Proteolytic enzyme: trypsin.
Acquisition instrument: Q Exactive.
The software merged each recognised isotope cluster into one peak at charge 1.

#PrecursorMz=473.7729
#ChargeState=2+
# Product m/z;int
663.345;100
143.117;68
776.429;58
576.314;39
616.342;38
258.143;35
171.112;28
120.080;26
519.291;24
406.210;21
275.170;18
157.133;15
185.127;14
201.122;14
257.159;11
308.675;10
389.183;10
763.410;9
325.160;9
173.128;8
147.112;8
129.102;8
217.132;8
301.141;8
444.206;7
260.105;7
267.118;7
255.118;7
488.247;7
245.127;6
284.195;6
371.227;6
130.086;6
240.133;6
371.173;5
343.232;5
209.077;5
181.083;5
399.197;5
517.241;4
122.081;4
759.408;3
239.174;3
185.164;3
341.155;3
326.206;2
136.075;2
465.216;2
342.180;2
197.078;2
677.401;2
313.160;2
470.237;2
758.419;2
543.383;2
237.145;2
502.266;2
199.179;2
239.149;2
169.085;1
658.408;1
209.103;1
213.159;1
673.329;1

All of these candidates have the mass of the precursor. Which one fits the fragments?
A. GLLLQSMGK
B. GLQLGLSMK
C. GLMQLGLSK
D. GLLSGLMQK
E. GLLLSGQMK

Answer: D
b and y ions matched: 5 for A, 3 for B, 3 for C, 10 for D and 6 for E.

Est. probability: 99%
Peak labels: 147.112 -> y1, 275.170 -> y2, 406.210 -> y3, 519.291 -> y4, 576.314 -> y5, 663.345 -> y6, 776.429 -> y7, 171.112 -> b2, 284.195 -> b3, 371.227 -> b4, 129.102 -> y1-H2O, 130.086 -> y1-NH3, 257.159 -> y2-H2O, 258.143 -> y2-NH3, 389.183 -> y3-NH3, 502.266 -> y4-NH3, 758.419 -> y7-H2O, 759.408 -> y7-NH3, 143.117 -> a2, 343.232 -> a4, 173.128 -> int. LS-CO, 201.122 -> int. LS, 260.105 -> int. MQ